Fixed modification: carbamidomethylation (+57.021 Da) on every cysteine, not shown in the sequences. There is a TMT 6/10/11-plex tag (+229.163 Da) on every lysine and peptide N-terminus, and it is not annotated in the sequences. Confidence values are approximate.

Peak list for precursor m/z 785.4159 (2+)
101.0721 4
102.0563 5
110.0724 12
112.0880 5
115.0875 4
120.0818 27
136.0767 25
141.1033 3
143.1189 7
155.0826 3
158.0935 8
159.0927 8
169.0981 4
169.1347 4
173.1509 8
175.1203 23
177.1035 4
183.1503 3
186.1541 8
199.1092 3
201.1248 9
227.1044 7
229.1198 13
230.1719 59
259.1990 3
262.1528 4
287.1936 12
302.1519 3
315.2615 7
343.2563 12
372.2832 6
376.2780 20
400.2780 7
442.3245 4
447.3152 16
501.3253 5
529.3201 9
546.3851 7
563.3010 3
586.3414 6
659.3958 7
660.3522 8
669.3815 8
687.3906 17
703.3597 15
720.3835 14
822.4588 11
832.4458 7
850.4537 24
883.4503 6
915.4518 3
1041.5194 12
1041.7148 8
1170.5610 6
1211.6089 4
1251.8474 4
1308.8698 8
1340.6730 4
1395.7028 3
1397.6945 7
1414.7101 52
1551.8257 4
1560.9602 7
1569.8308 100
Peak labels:
- 175.12: y1
- 720.38: y6
- 883.45: y7
- 1041.52: y9
- 1170.56: y10
- 287.19: b1
- 400.28: b2
- 529.32: b3
- 586.34: b4
- 687.39: b5
- 850.45: b6
- 158.09: y1-NH3
- 703.36: y6-NH3
- 669.38: b5-H2O
- 832.45: b6-H2O
- 259.20: a1
- 372.28: a2
- 501.33: a3
- 659.40: a5
- 822.46: a6
- 1569.83: precursor
- 302.15: int. PFG
- 102.06: immonium E
- 112.09: immonium R-NH3
- 120.08: immonium F
- 136.08: immonium Y
- 230.17: cleaved tag
Candidates:
* GLEGTYPPFGFR, almost certain
Formula: C72[13C]4H109N16[15N]O19
Monoisotopic mass: 1568.8190 Da
Error: -1.1 ppm
Protein: ABC-type transporter, periplasmic component: PAAT family (H16_A0772, Q0KDK2)
Organism: Cupriavidus necator
Measured neutral mass: 1568.817 Da
Peptide ends: one end was not made by the enzyme

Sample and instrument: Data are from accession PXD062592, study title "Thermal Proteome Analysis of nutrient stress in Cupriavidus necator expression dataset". Species of origin: Cupriavidus necator H16. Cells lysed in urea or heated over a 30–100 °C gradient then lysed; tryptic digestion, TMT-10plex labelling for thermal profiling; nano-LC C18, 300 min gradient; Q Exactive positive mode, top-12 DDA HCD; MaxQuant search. Recorded for this sample: strain: H16; material: cells. The proteins underwent trypsin digestion. Mass spectrometer used: Q Exactive. Note that fragments of known charge are reported as if singly charged.